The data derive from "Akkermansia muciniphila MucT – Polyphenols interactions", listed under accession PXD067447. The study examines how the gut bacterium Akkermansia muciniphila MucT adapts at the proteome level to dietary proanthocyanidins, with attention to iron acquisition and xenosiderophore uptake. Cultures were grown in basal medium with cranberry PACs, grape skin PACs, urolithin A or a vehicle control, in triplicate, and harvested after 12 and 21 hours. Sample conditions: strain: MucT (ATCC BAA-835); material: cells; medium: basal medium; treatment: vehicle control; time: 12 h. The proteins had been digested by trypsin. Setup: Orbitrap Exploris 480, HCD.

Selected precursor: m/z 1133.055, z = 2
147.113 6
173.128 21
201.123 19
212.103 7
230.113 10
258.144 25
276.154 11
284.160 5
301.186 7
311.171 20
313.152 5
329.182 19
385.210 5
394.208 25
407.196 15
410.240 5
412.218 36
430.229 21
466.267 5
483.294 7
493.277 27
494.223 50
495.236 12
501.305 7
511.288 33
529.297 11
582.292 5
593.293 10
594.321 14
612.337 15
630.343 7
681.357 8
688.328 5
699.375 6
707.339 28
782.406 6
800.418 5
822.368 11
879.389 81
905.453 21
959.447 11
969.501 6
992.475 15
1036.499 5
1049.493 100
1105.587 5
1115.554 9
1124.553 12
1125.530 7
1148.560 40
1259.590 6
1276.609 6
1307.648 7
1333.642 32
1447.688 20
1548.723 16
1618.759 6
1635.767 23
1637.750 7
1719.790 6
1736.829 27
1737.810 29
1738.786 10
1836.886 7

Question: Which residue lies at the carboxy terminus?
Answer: Lysine, i.e. K.

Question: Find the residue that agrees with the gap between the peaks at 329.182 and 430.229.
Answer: The peaks are 101.047 apart, matching threonine (T) with residue mass 101.048.

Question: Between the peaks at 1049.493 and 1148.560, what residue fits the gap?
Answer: Measured gap 99.067 versus residue mass 99.068: a match to valine (V).

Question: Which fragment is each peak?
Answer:
y1 147.113
a2 173.128
b2 201.123
internal GAT-H2O 212.103
internal GAT 230.113
b3 258.144
y2 276.154
a4 301.186
b4-H2O 311.171
b4 329.182
y3 407.196
b5-H2O 412.218
b5 430.229
y4 494.223
a6 501.305
b6-H2O 511.288
b6 529.297
y5 593.293
b7-H2O 612.337
b7 630.343
b8-H2O 699.375
y6 707.339
b9-H2O 800.418
y7 822.368
y8 879.389
y9 992.475
y10 1049.493
parent-NH3^2 1124.553
y11 1148.560
y12-NH3 1259.590
y12 1276.609
y13 1333.642
y14 1447.688
y15 1548.723
y16 1635.767
y17-NH3 1719.790
y17 1736.829

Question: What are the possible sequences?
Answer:
1. TVGATVTSTNGQVGIGDNVSMEK (secure, 99%)

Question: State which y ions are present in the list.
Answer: y1, y2, y3, y4, y5, y6, y7, y8, y9, y10, y11, y12, y13, y14, y15, y16 and y17.

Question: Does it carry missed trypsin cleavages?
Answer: There are none.

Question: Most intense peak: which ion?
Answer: The peak at m/z 1049.493 belongs to y10, i.e. the last 10 residues (GIGDNVSMEK), charge 1+.

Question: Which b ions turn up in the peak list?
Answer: b2, b3, b4, b5, b6 and b7.